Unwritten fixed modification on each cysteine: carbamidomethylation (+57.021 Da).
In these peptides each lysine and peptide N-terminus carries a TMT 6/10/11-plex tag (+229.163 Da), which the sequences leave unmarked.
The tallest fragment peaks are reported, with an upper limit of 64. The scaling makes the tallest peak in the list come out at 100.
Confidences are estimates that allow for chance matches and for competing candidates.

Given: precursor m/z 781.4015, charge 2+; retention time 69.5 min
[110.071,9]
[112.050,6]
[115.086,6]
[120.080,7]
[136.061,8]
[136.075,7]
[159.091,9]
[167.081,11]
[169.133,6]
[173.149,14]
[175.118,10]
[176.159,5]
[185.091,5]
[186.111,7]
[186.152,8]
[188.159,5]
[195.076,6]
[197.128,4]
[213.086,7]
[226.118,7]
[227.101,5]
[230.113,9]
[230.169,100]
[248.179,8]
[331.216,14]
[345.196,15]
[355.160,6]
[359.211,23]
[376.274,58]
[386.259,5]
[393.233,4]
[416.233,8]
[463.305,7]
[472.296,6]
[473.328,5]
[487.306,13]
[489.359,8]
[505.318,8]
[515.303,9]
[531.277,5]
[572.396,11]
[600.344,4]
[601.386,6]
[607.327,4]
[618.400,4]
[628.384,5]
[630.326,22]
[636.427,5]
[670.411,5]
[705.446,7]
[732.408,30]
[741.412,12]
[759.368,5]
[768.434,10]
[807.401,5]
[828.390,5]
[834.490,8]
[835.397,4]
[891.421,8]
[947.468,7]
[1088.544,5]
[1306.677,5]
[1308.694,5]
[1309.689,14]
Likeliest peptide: EGVDES(+79.97)FIK
Estimated confidence: almost certain
Modified residues: phosphorylation on S6
Formula: C61[13C]8H111N12[15N]2O24P
Calculated monoisotopic mass: 1560.7842 Da
Error: +2.7 ppm
Matched intensity: 49%
Cleavages seen: 8 of 8
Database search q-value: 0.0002
Neutral mass: 1560.788 Da
Stretches of unproven order: none
Peaks accounted for:
120.080  F immonium
230.169  tag ion
331.216  a1
359.211  b1
376.274  y1
416.233  b2
487.306  a3
489.359  y2
515.303  b3
630.326  b4
636.427  y3
705.446  y4-98
732.408  prec-98^2
759.368  b5
828.390  b6-98
834.490  y5-98
1088.544  b8-98

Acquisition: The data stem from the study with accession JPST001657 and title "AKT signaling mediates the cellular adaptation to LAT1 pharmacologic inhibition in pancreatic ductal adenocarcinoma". The sample material stems from Homo sapiens. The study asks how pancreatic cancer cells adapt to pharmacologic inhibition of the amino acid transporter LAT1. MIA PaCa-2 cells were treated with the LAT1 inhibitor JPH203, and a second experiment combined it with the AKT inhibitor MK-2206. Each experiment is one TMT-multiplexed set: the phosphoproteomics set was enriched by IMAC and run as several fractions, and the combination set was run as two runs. Protein cleavage by trypsin. The experiment used Q Exactive as its mass spectrometer.